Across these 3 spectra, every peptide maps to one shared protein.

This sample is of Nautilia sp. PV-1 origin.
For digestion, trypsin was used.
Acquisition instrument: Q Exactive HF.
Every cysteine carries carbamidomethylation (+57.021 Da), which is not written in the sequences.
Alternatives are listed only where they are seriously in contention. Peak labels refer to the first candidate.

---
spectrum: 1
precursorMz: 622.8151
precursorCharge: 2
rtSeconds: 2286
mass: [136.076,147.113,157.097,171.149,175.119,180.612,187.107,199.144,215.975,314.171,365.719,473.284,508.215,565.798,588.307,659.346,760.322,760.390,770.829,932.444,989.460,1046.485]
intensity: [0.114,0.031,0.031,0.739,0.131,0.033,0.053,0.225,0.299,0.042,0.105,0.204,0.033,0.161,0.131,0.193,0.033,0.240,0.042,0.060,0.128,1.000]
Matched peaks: 175.12 (y1), 473.28 (y4), 588.31 (y5), 659.35 (y6), 760.39 (y7), 932.44 (y9), 989.46 (y10), 1046.49 (y11), 199.14 (b2), 171.15 (a2), 157.10 (internal-VG)
Sequence: VVGGGDTADAVQR
How sure: 99%
Other possibilities: -

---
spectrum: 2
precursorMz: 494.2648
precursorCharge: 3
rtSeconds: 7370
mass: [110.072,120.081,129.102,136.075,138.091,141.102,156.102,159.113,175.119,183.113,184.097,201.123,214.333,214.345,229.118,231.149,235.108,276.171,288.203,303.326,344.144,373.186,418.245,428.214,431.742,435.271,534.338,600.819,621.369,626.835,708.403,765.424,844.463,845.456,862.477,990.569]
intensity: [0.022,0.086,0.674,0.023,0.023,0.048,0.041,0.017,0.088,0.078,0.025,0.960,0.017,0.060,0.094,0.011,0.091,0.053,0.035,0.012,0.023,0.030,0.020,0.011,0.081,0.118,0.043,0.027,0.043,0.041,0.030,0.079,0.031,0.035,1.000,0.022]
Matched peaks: 175.12 (y1), 288.20 (y2), 435.27 (y3), 534.34 (y4), 621.37 (y5), 708.40 (y6), 765.42 (y7), 862.48 (y8), 431.74 (y8 2+), 990.57 (y9), 626.84 (y11 2+), 229.12 (b2), 344.14 (b3), 418.25 (y3-NH3), 844.46 (y8-H2O), 845.46 (y8-NH3), 201.12 (a2), 276.17 (internal-FK), 428.21 (internal-PGSSV), 120.08 (immonium F)
Sequence: DLDFKPGSSVFLR
How sure: 99%
Other possibilities: -

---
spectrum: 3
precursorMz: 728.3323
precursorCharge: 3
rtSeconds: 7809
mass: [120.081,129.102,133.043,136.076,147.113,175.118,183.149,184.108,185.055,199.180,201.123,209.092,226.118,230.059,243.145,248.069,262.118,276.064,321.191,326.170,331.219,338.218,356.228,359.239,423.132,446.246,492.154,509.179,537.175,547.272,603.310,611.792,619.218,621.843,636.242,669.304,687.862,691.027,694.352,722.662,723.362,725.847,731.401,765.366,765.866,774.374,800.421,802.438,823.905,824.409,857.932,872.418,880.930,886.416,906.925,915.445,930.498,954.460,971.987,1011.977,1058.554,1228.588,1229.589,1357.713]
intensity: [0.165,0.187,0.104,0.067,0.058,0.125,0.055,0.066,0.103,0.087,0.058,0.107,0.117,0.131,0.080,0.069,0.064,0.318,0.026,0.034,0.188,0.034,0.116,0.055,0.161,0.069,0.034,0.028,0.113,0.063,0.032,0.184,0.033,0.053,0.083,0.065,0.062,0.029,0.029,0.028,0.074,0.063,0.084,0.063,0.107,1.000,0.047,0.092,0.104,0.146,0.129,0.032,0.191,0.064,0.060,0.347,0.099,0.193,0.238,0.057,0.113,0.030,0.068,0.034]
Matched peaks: 175.12 (y1), 331.22 (y2), 446.25 (y3), 547.27 (y9 2+), 611.79 (y10 2+), 669.30 (y11 2+), 725.85 (y12 2+), 774.37 (y13 2+), 823.91 (y14 2+), 880.93 (y15 2+), 954.46 (y16 2+), 1011.98 (y17 2+), 276.06 (b2), 423.13 (b3), 537.18 (b4), 636.24 (b5), 872.42 (y7-NH3), 765.37 (y13-H2O 2+), 765.87 (y13-NH3 2+), 619.22 (b5-NH3), 133.04 (a1), 248.07 (a2), 509.18 (a4), 262.12 (internal-FN), 326.17 (internal-PLD), 120.08 (immonium F), 824.41 (y14 2+ M+1)
Sequence: CDFNVPLDEFGNITDDRR
How sure: 99%
Other possibilities: -

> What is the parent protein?
Phosphoglycerate kinase (pgk, B9L8C3, Nautilia profundicola).

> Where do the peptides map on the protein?
DLDFKPGSSVFLR (8-20), CDFNVPLDEFGNITDDRR (21-38), VVGGGDTADAVQR (351-363).

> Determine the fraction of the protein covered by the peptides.
11% of the protein: 44 of 398 residues.